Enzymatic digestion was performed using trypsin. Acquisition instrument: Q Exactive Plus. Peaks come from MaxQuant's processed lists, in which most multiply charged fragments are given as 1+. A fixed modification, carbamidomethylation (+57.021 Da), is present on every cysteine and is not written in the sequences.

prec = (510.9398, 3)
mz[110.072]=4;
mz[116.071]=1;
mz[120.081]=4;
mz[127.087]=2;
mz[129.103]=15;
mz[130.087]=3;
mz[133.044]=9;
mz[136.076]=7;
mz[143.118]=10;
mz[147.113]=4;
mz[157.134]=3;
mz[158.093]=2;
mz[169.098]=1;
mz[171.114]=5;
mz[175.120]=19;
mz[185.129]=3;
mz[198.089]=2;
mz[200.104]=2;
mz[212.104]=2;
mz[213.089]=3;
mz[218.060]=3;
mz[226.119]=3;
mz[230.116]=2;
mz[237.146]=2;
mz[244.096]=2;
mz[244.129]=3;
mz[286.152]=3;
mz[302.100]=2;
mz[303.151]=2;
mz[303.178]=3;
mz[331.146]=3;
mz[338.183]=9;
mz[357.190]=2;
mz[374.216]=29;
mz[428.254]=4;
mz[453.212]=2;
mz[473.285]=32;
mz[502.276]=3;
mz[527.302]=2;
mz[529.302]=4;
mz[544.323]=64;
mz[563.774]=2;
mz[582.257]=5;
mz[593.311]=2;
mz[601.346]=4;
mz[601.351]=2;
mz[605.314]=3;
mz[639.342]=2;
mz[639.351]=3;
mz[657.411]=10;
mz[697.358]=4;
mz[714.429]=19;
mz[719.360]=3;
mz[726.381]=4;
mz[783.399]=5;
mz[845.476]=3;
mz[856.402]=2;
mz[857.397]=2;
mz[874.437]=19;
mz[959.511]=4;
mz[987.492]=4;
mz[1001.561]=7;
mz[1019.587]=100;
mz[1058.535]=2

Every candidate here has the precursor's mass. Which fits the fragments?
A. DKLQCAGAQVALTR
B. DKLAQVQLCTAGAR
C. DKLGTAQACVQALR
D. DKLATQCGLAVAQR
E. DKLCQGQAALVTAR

It's D: DKLATQCGLAVAQR. The matched b and y ions number 2 for A, 5 for B, 2 for C, 13 for D and 2 for E.

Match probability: 98%
What each peak is: {"133.04": "immonium C(cam)", "143.12": "internal GL-CO", "157.13": "internal LA-CO", "158.09": "y1-NH3", "171.11": "internal GL", "175.12": "y1", "185.13": "internal LA", "200.10": "internal AQ", "212.10": "internal TQ-H2O", "218.06": "internal CG", "226.12": "b2-H2O", "230.12": "internal TQ", "237.15": "y4 2+", "244.13": "b2", "286.15": "y2-NH3", "303.18": "y2", "331.15": "internal CGL", "357.19": "y3-NH3", "374.22": "y3", "428.25": "b4", "473.29": "y4", "529.30": "b5", "544.32": "y5", "657.41": "y6", "714.43": "y7", "856.40": "b8-H2O", "987.49": "b9", "1058.54": "b10"}